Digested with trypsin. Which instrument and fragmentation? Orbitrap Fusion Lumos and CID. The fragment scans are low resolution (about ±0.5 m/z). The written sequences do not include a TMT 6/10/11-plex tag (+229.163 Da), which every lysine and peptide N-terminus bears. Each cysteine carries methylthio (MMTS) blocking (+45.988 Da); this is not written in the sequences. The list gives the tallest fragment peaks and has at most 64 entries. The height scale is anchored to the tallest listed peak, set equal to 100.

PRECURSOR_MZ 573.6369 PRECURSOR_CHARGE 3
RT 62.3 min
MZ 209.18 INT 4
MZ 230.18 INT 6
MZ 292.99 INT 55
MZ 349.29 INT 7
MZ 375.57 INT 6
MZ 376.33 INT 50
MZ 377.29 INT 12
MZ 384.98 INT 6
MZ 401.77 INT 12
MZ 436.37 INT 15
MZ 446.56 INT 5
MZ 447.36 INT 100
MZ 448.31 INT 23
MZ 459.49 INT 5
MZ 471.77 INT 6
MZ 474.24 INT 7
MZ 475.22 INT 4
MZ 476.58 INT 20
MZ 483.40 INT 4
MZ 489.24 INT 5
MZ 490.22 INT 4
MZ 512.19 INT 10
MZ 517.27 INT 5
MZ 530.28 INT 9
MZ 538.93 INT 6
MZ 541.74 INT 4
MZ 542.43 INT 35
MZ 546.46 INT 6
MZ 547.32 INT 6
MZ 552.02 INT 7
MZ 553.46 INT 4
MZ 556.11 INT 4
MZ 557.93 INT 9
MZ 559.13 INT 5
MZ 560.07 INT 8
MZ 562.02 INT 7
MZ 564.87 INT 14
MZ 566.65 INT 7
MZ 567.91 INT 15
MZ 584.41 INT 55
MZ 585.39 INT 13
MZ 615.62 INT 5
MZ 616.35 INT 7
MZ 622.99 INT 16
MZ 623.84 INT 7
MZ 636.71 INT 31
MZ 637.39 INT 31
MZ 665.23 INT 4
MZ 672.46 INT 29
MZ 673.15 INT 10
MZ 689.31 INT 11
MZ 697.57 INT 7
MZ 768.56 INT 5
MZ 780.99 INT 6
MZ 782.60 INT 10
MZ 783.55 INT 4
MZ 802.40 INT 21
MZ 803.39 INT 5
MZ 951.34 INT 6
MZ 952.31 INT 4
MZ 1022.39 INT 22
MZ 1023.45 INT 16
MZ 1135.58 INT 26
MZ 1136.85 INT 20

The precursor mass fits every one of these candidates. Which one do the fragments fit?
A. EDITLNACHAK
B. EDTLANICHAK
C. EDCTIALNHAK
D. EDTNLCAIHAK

D - EDTNLCAIHAK.

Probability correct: 0.99
Explained peaks: 376.33 -> y1, 447.36 -> y2, 584.41 -> y3, 292.99 -> y3(2+), 697.57 -> y4, 349.29 -> y4(2+), 768.56 -> y5, 384.98 -> y5(2+), 459.49 -> y6(2+), 474.24 -> b2, 689.31 -> b4, 802.40 -> b5, 401.77 -> b5(2+), 951.34 -> b6, 476.58 -> b6(2+), 1022.39 -> b7, 512.19 -> b7(2+), 1135.58 -> b8, 636.71 -> b9(2+), 547.32 -> a3, 567.91 -> parent-18(3+), 377.29 -> y1 iso1, 448.31 -> y2 iso1, 585.39 -> y3 iso1, 803.39 -> b5 iso1, 952.31 -> b6 iso1, 1023.45 -> b7 iso1